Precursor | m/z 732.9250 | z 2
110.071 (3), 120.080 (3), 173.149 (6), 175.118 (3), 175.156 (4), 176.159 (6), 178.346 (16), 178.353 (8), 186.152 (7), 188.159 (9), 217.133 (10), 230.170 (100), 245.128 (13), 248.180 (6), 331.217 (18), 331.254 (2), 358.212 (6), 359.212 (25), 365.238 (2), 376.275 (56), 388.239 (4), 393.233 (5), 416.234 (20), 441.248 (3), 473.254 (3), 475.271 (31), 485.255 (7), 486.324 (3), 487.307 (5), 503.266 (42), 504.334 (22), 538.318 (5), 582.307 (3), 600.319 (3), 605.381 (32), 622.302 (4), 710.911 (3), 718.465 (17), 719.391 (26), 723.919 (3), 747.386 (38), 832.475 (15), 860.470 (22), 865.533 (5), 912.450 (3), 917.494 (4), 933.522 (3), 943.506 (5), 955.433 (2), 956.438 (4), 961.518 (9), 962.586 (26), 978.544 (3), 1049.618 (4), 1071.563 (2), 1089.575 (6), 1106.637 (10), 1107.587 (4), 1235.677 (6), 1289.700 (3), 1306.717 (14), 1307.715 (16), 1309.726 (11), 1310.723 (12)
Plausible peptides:
1. (tmt)-EGSPFLTQK(tmt), 0.99
Formula: C61[13C]8H111N13[15N]2O19
Theoretical neutral mass: 1463.8390 Da
Precursor mass error: -2.4 ppm
Backbone bonds with an ion: 8 of 8
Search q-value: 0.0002
Identified fragments:
| m/z | ion |
|---|---|
| 376.28 | y1 |
| 504.33 | y2 |
| 605.38 | y3 |
| 718.47 | y4 |
| 865.53 | y5 |
| 962.59 | y6 |
| 1049.62 | y7 |
| 1106.64 | y8 |
| 359.21 | b1 |
| 416.23 | b2 |
| 503.27 | b3 |
| 600.32 | b4 |
| 747.39 | b5 |
| 860.47 | b6 |
| 961.52 | b7 |
| 1089.58 | b8 |
| 486.32 | y2-H2O |
| 487.31 | y2-NH3 |
| 485.26 | b3-H2O |
| 582.31 | b4-H2O |
| 943.51 | b7-H2O |
| 1071.56 | b8-H2O |
| 331.22 | a1 |
| 388.24 | a2 |
| 475.27 | a3 |
| 719.39 | a5 |
| 832.48 | a6 |
| 933.52 | a7 |
| 723.92 | parent-H2O^2 |
| 217.13 | int PF-CO |
| 245.13 | int PF |
| 358.21 | int PFL |
| 120.08 | imm(F) |
| 230.17 | whole tag |

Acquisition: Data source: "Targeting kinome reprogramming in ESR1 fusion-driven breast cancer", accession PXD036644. The study covers Homo sapiens and Mus musculus. Conditions of this sample: material: patient-derived xenograft tumor; clinical group: ER-positive breast cancer; fraction: 05. Proteolysis: trypsin. Instrument = LTQ Orbitrap; fragmentation = HCD.